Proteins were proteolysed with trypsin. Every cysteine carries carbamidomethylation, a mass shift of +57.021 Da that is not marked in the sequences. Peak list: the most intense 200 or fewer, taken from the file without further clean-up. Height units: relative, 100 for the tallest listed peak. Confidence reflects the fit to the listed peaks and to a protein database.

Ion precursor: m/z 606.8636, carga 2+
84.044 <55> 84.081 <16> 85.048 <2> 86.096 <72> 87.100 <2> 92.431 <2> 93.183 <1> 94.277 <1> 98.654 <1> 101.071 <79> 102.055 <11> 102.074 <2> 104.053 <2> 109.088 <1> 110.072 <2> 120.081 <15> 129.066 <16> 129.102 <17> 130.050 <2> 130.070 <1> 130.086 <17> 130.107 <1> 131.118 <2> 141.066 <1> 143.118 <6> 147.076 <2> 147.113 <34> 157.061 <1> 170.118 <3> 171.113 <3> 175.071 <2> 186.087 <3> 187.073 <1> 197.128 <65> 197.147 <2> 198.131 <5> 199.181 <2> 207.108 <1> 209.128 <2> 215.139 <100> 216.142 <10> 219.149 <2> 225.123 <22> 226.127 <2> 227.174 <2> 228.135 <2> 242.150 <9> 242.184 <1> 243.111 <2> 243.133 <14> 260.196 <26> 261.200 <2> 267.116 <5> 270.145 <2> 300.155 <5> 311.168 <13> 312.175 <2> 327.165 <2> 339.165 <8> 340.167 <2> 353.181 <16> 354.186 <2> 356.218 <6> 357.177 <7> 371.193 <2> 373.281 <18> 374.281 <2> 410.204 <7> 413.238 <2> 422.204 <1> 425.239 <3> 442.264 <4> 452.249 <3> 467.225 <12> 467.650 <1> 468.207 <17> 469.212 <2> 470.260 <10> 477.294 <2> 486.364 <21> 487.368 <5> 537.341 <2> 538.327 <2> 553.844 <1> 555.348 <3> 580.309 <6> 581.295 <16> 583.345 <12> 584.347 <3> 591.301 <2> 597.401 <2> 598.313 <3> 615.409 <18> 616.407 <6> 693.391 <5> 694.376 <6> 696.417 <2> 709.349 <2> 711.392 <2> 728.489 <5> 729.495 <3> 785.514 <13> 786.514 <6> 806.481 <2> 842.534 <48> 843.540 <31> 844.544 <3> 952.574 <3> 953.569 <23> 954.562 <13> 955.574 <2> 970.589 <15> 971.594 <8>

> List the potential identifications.
  EIQGGLELLLK | confident, 99%

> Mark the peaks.
imm. E-H2O = 84.044, imm. K-NH3 = 84.081, imm. E-H2O isotope = 85.048, imm. L/I = 86.096, imm. L/I isotope = 87.100, imm. Q = 101.071, a(1) = 102.055, imm. Q isotope = 102.074, y(1)-H2O = 129.102, y(1)-NH3 = 130.086, int. GL-CO = 143.118, y(1) = 147.113, int. GL = 171.113, int. QG = 186.087, int. LL-CO = 199.181, a(2) = 215.139, a(2) isotope = 216.142, b(2)-H2O = 225.123, b(2)-H2O isotope = 226.127, int. LL = 227.174, int. GGL = 228.135, int. IQ = 242.150, y(2)-H2O = 242.184, int. QGG = 243.111, b(2) = 243.133, y(2) = 260.196, y(2) isotope = 261.200, int. GLE = 300.155, b(3)-H2O = 353.181, b(3)-H2O isotope = 354.186, int. LEL = 356.218, int. GGLE = 357.177, b(3) = 371.193, y(3) = 373.281, y(3) isotope = 374.281, b(4)-H2O = 410.204, int. GLEL = 413.238, b(5)-H2O = 467.225, b(5)-NH3 = 468.207, b(5)-NH3 isotope = 469.212, y(4) = 486.364, y(4) isotope = 487.368, b(6)-H2O = 580.309, b(6)-NH3 = 581.295, y(5)-H2O = 597.401, b(6) = 598.313, y(5) = 615.409, y(5) isotope = 616.407, b(7)-H2O = 709.349, y(6) = 728.489, y(6) isotope = 729.495, y(7) = 785.514, y(7) isotope = 786.514, y(8) = 842.534, y(8) isotope = 843.540, y(8) 2nd isotope = 844.544, y(9)-H2O = 952.574, y(9)-NH3 = 953.569, y(9)-NH3 isotope = 954.562, y(9)-NH3 2nd isotope = 955.574, y(9) = 970.589, y(9) isotope = 971.594

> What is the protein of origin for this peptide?
Ribonuclease J (rnj, A0ABD7CED9, Helicobacter pylori), residues 645 to 655; the same sequence is also encoded elsewhere (other genes: 1).

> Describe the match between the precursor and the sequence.
We calculate m/z 606.8635, so the error is +0.1 ppm.

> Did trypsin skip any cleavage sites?
No missed cleavages.